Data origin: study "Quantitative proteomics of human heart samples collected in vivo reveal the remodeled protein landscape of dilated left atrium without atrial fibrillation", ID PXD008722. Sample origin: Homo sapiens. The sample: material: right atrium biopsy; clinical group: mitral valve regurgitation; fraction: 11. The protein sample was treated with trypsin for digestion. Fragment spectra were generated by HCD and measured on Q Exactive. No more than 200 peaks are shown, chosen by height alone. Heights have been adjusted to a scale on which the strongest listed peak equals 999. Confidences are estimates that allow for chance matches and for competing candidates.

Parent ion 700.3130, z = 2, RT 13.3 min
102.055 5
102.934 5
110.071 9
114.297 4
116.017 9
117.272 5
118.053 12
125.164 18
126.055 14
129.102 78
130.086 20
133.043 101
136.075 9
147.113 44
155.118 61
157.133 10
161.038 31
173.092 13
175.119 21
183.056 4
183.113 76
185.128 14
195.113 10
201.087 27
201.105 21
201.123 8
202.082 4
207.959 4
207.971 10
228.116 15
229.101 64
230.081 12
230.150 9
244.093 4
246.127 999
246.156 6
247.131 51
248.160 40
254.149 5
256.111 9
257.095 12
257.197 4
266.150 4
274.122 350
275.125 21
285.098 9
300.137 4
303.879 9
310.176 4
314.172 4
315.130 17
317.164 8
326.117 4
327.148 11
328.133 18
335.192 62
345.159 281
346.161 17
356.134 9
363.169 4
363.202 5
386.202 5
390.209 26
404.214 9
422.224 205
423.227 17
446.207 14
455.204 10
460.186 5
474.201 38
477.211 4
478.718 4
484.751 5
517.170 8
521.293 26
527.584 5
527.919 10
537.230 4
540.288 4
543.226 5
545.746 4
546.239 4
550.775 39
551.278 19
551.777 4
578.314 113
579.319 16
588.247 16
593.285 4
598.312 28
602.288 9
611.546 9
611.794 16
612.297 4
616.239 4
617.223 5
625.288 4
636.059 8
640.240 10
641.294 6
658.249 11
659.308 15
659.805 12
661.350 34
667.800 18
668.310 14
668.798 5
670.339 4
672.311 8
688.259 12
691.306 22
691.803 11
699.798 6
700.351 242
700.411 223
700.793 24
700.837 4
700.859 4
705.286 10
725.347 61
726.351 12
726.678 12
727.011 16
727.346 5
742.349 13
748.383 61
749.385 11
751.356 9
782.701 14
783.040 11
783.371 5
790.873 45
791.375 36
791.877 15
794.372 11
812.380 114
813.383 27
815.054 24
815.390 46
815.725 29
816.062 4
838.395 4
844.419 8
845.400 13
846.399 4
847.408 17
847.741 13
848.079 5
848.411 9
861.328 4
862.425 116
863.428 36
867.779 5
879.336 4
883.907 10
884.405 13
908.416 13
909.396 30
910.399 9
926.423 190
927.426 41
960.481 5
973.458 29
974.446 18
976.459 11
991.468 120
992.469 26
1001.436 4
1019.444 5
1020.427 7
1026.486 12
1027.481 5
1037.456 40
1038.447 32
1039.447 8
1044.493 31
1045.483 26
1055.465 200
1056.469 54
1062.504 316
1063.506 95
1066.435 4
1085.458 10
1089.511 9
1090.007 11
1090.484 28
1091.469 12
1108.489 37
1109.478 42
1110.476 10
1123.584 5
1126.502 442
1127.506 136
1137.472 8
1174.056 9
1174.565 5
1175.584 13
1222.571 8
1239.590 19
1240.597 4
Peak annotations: y1 = 147.113, y2 = 248.160, y3 = 335.192, y4 = 422.224, y5 = 521.293, y6 = 578.314, y7 = 725.347, y8 = 812.380, y9 = 926.423, y10 = 1055.465, y11 = 1126.502, y12 = 1239.590, b2 = 274.122, b3 = 345.159, b4 = 474.201, b5 = 588.247, b8 = 879.336, y1-H2O = 129.102, y1-NH3 = 130.086, y2-H2O = 230.150, y4-H2O = 404.214, y7-CH4SO = 661.350, y8-CH4SO = 748.383, y8-H2O = 794.372, y9-CH4SO = 862.425, y9-H2O = 908.416, y9-NH3 = 909.396, y9-NH3++ = 455.204, y10-CH4SO = 991.468, y10-H2O = 1037.456, y11-CH4SO = 1062.504, y11-H2O = 1108.489, y11-NH3 = 1109.478, y12-CH4SO = 1175.584, y12-NH3 = 1222.571, b2-H2O = 256.111, b3-H2O = 327.148, b6-NH3 = 658.249, b8-H2O = 861.328, b10-CH4SO = 1001.436, a1 = 133.043, a2 = 246.127, a3 = 317.164, a4 = 446.207, precursor-CH4SO++ = 668.310, precursor-H2O++ = 691.306, int. LA-CO = 157.133, int. AE-CO = 173.092, int. LA = 185.128, int. AE = 201.087, int. NS = 202.082, int. EN = 244.093, int. LAE = 314.172, int. AEN = 315.130, imm(E) = 102.055, a2 M+1 = 247.131, b2 M+1 = 275.125, b3 M+1 = 346.161, y4 M+1 = 423.227, y6 M+1 = 579.319, precursor-H2O++ M+1 = 691.803, y7 M+1 = 726.351, y8-CH4SO M+1 = 749.385, y8 M+1 = 813.383, y9-CH4SO M+1 = 863.428, y9-NH3 M+1 = 910.399, y9 M+1 = 927.426, y10-CH4SO M+1 = 992.469, y10 M+1 = 1056.469, y11-CH4SO M+1 = 1063.506, y11-NH3 M+1 = 1110.476, y11 M+1 = 1127.506, y12 M+1 = 1240.597
Proposed sequence: C[+57.0215]LAENSM[+15.9949]GVSSTK, near certain
Modified residues: carbamidomethylation on C1 and oxidation on M7
Molecular formula: C54H94N16O23S2
Theoretical neutral mass: 1398.6119 Da
Intensity explained: 71%
Cleavages seen: 12 of 12
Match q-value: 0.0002
Protein: Obscurin (OBSCN, Q5VST9)
Residues: 5199-5211